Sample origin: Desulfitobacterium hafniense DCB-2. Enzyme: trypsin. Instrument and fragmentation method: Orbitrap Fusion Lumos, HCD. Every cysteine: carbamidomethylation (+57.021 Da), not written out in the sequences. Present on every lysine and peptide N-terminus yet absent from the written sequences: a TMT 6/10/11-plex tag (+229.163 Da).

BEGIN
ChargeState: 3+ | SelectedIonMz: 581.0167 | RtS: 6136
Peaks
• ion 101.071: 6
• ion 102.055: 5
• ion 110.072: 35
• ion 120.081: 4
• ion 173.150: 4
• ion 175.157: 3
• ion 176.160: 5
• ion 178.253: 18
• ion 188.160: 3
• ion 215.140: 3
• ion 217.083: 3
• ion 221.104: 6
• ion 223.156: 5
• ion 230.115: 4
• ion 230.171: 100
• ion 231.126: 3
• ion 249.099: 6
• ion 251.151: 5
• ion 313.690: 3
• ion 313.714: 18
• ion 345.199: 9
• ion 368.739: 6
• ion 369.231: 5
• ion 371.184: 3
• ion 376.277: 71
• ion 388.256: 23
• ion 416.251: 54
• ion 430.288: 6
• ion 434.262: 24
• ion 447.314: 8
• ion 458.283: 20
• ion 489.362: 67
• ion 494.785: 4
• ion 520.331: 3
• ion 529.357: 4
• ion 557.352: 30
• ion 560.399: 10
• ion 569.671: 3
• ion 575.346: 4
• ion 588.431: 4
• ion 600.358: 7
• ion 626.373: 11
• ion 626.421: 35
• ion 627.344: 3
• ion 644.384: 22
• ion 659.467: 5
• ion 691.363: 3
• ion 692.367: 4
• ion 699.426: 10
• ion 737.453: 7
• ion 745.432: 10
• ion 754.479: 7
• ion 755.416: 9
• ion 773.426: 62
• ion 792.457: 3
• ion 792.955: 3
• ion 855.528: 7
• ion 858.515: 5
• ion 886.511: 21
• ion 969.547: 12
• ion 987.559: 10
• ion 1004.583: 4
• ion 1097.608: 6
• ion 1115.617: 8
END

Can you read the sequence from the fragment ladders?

The neutral mass is 1740.028 Da for the 3+ precursor at m/z 581.0167.

The y ladder begins at 19.018 (water plus a proton) and is read from the C-terminus:
y1 376.277: +357.259 = K(+229.16)
y2 489.362: +113.085 = L/I
y3 626.421: +137.059 = H
y4 754.479: +128.058 = Q
y5 855.528: +101.049 = T
Gap from the last y ion to MH+: 885.51 = a gap of unknown composition

Start at 1.007 (a proton) and follow the b series from the N-terminus:
b1 345.199: +344.192 = D with the terminal +229.16
b2 458.283: +113.084 = L/I
b3 557.352: +99.069 = V
b4 644.384: +87.032 = S
b5 773.426: +129.042 = E
b6 886.511: +113.085 = L/I
b7 987.559: +101.048 = T
b8 1115.617: +128.058 = Q
What remains between the final b ion and the whole peptide (MH+, less water)? 607.41 = a gap of unknown composition

Matched peptide: DLVSELTQHLK. Calculated mass: 1740.019 Da. The ladders do not distinguish L from I.

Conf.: 0.99
Matched peaks:
- 376.28: y1
- 489.36: y2
- 626.42: y3
- 313.71: y3^2
- 754.48: y4
- 855.53: y5
- 345.20: b1
- 458.28: b2
- 557.35: b3
- 644.38: b4
- 773.43: b5
- 886.51: b6
- 987.56: b7
- 1115.62: b8
- 737.45: y4-NH3
- 369.23: y4-NH3^2
- 626.37: b4-H2O
- 755.42: b5-H2O
- 969.55: b7-H2O
- 1097.61: b8-H2O
- 430.29: a2
- 529.36: a3
- 745.43: a5
- 858.52: a6
- 575.35: parent-NH3^3
- 215.14: int LT
- 217.08: int SE
- 223.16: int HL-CO
- 230.12: int TQ
- 251.15: int HL
- 101.07: imm(Q)
- 102.06: imm(E)
- 110.07: imm(H)
- 230.17: cleaved tag
Further peaks fit a co-eluting peptide: EIQVPISSAVLK (3+, m/z 581.37): y3 588.43, b3 600.36, y4 659.47, b4 699.43